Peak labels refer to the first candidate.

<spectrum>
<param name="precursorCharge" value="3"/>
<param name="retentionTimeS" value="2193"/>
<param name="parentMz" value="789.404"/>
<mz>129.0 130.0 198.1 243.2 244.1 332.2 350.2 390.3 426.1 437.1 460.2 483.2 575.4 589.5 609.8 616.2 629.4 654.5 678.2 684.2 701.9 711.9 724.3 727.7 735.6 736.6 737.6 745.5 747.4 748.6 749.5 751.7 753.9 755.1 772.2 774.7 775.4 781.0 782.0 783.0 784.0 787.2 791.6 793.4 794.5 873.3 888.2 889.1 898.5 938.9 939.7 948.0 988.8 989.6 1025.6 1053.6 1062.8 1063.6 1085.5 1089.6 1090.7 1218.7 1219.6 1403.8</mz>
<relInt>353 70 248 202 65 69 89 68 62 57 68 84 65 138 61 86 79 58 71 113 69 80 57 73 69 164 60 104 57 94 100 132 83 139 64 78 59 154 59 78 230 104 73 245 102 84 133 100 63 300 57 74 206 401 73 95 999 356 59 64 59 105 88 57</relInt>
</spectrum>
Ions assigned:
b2 243.2
y3 332.2
b3 390.3
b9^2+ 483.2
y11^2+ 609.8
y13^2+ 701.9
y7 745.5
b14^2+ 747.4
y21^3+ 751.7
y15^2+ 787.2
y17^2+ 888.2
y18^2+ 938.9
y20-H2O^2+ 1053.6
y20^2+ 1062.8
y10 1089.6
y11 1218.7
y11 M+1 1219.6
Plausible peptides:
- (cam)-GKFTTSDVAAIETDKEGVQNAK, 65%
- something else, 35%

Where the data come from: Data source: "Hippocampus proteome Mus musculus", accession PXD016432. The specimen is from Mus musculus. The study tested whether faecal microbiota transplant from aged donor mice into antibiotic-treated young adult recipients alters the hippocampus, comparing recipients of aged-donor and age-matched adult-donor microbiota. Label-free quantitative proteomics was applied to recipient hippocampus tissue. Proteolysis: trypsin. Spectra from Orbitrap Fusion ETD, fragmentation method HCD. Fragment masses are of low resolution, good to about 0.5 m/z.